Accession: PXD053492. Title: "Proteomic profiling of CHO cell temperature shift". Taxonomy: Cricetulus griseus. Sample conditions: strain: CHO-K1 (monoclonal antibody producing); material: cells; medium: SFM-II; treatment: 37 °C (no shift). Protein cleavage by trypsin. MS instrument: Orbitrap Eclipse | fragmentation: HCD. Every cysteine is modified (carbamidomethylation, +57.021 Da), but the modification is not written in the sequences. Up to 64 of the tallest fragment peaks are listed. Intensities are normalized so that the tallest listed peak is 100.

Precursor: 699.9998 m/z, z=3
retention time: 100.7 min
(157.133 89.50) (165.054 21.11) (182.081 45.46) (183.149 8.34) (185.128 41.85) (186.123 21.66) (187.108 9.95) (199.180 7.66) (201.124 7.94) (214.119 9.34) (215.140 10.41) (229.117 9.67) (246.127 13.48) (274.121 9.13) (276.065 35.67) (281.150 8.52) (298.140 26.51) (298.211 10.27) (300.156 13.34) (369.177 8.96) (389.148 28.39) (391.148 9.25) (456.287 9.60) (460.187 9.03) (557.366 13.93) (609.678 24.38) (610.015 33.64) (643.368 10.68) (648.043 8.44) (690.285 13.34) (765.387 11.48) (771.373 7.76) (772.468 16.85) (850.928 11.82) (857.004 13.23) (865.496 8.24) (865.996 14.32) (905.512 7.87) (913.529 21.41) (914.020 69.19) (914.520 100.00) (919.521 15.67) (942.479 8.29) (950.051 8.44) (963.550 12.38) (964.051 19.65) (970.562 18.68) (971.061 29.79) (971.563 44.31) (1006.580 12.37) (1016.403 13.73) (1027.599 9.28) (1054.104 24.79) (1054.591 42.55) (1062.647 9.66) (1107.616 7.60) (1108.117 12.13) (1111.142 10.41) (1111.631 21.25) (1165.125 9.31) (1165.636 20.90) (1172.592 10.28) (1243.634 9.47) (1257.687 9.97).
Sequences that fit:
- EFHFEPNDYFTNPVLTK - 55%
- something unlisted - 45%
What each peak is: 557.366 = y(5), 772.468 = y(7), 919.521 = y(8), 690.285 = b(5), 1016.403 = b(8)